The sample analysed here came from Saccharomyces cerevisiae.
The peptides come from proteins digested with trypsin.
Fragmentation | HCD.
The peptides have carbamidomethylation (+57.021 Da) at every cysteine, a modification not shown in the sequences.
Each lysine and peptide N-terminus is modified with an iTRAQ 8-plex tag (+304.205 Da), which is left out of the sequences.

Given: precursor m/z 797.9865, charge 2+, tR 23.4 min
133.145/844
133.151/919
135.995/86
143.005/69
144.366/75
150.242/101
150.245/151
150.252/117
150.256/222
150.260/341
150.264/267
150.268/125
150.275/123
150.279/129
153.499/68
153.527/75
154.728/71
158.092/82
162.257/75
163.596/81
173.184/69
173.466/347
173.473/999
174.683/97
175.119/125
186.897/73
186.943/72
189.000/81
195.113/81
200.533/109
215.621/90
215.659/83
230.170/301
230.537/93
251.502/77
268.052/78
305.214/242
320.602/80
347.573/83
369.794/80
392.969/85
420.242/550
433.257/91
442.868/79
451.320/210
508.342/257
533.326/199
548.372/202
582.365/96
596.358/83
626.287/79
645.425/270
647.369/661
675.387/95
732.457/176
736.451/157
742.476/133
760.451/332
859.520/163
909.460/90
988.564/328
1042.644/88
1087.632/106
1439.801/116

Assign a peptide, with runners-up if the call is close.
- DINIVEVGK: 99%

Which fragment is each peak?
647.369,b_3
420.242,b_1
760.451,b_4
988.564,b_6
508.342,y_2
305.214,tag ion
451.320,y_1
533.326,b_2
732.457,a_4
859.520,b_5
736.451,y_4
1087.632,b_7

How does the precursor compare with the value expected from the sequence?
theoretical_mz=797.9848; error=+2.1 ppm.